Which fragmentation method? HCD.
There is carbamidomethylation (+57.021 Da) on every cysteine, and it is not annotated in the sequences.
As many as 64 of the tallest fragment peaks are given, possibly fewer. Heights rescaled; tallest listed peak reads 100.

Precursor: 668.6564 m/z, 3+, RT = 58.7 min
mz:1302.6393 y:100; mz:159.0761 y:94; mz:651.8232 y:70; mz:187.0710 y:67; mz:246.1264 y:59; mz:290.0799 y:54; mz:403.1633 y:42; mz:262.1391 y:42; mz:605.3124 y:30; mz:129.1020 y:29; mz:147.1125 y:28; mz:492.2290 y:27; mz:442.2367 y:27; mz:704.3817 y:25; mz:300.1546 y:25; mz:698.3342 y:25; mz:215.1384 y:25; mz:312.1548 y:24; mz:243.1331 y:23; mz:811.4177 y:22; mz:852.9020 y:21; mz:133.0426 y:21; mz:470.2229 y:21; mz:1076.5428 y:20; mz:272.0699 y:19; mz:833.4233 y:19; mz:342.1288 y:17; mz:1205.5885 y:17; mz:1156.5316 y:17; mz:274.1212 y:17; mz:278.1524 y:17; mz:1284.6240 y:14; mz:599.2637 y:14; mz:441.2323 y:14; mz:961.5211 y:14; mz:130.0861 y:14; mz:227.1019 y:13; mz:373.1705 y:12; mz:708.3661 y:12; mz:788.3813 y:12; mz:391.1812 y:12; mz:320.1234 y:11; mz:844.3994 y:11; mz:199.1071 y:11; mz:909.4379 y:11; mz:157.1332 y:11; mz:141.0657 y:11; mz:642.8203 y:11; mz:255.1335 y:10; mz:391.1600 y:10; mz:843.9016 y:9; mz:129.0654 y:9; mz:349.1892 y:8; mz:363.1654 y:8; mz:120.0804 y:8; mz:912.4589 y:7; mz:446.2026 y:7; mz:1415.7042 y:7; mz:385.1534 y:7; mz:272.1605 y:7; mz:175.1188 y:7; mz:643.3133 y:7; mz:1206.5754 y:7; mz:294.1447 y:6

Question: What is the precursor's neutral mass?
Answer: Using (m/z − 1.00728) × 3, the mass is 2002.947 Da.

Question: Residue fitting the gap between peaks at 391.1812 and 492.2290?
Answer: Delta = 101.0478; match: threonine (T) (residue mass 101.0477).

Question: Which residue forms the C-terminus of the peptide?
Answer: Lysine [K].

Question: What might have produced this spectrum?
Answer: DALECLPEDKEVLTEDK
Match confidence: very high

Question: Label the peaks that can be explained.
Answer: 129.1020: y1-H2O | 130.0861: y1-NH3 | 133.0426: imm(C(cam)) | 147.1125: y1 | 159.0761: a2 | 187.0710: b2 | 199.1071: internal PE-CO | 215.1384: internal LT | 227.1019: internal PE | 243.1331: internal LE | 246.1264: internal CL-CO | 262.1391: y2 | 272.0699: internal EC-H2O | 272.1605: a3 | 274.1212: internal CL | 290.0799: internal EC | 300.1546: b3 | 342.1288: internal PED | 373.1705: y3-H2O | 385.1534: internal LEC-H2O | 391.1812: y3 | 403.1633: internal LEC | 470.2229: internal PEDK | 492.2290: y4 | 599.2637: internal PEDKE | 605.3124: y5 | 642.8203: y11-H2O^2+ | 643.3133: y11-NH3^2+ | 651.8232: y11^2+ | 698.3342: internal PEDKEV | 704.3817: y6 | 708.3661: y12^2+ | 788.3813: y13^2+ | 833.4233: y7 | 843.9016: y14-H2O^2+ | 844.3994: y14-H2O^2+ isotope | 852.9020: y14^2+ | 909.4379: y15^2+ | 961.5211: y8 | 1076.5428: y9 | 1205.5885: y10 | 1284.6240: y11-H2O | 1302.6393: y11